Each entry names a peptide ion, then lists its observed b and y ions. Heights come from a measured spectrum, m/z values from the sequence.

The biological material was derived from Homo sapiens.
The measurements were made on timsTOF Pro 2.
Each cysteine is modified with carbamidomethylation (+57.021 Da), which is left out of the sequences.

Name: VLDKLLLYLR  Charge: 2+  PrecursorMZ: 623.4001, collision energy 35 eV
• {213.160, 35} <b2>
• {328.187, 5} <b3>
• {451.266, 35} <y3>
• {456.282, 26} <b4>
• {564.350, 46} <y4>
• {569.366, 5} <b5>
• {677.434, 100} <y5>
• {682.450, 12} <b6>
• {790.519, 38} <y6>
• {918.614, 33} <y7>
• {958.597, 31} <b8>
• {1033.641, 41} <y8>
• {1146.724, 22} <y9>

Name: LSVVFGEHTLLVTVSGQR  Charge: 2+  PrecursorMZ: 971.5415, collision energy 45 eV
• {360.199, 33} <y3>
• {399.260, 31} <b4>
• {447.231, 53} <y4>
• {546.299, 100} <y5>
• {546.329, 19} <b5>
• {603.350, 13} <b6>
• {647.347, 40} <y6>
• {746.416, 72} <y7>
• {859.500, 51} <y8>
• {869.452, 39} <b8>
• {970.499, 29} <b9>
• {972.584, 13} <y9>
• {1073.631, 68} <y10>
• {1083.583, 27} <b10>
• {1196.667, 31} <b11>
• {1210.690, 41} <y11>
• {1295.736, 32} <b12>
• {1339.733, 76} <y12>
• {1396.754, 32} <y13>
• {1543.823, 33} <y14>

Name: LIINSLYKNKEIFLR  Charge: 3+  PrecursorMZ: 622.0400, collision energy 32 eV
• {227.175, 56} <b2>
• {435.271, 42} <y3>
• {460.272, 46} <y7^2+>
• {524.319, 12} <y8^2+>
• {548.355, 75} <y4>
• {605.851, 33} <y9^2+>
• {658.882, 65} <b11^2+>
• {662.393, 46} <y10^2+>
• {677.398, 30} <y5>
• {705.909, 29} <y11^2+>
• {762.930, 83} <y12^2+>
• {805.493, 70} <y6>
• {819.472, 100} <y13^2+>
• {876.014, 43} <y14^2+>
• {919.536, 27} <y7>
• {1047.631, 31} <y8>
• {1059.620, 63} <b9>
• {1210.694, 36} <y9>

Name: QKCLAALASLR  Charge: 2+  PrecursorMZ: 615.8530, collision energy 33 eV
• {375.235, 48} <y3>
• {417.191, 18} <b3>
• {446.272, 20} <y4>
• {559.356, 45} <y5>
• {630.393, 52} <y6>
• {672.350, 8} <b6>
• {701.430, 100} <y7>
• {785.434, 10} <b7>
• {814.515, 18} <y8>
• {974.545, 68} <y9>
• {1102.640, 9} <y10>

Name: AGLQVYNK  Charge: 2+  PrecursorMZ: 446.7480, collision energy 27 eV
• {242.150, 3} <b3>
• {261.156, 31} <y2>
• {370.208, 14} <b4>
• {424.219, 100} <y3>
• {469.277, 25} <b5>
• {523.287, 59} <y4>
• {651.346, 59} <y5>
• {764.430, 10} <y6>
• {821.452, 15} <y7>

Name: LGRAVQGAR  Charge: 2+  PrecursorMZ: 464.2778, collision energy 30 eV
• {171.113, 16} <b2>
• {303.178, 36} <y3>
• {327.214, 19} <b3>
• {398.251, 34} <b4>
• {431.236, 51} <y4>
• {497.319, 27} <b5>
• {530.305, 53} <y5>
• {601.342, 100} <y6>
• {625.378, 10} <b6>
• {682.399, 33} <b7>
• {753.437, 25} <b8>

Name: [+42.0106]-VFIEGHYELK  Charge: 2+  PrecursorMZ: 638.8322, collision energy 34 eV
• {389.239, 50} <y3>
• {531.281, 24} <b4>
• {888.425, 43} <b7>
• {988.510, 100} <y8>
• {1017.468, 43} <b8>
• {1130.552, 30} <b9>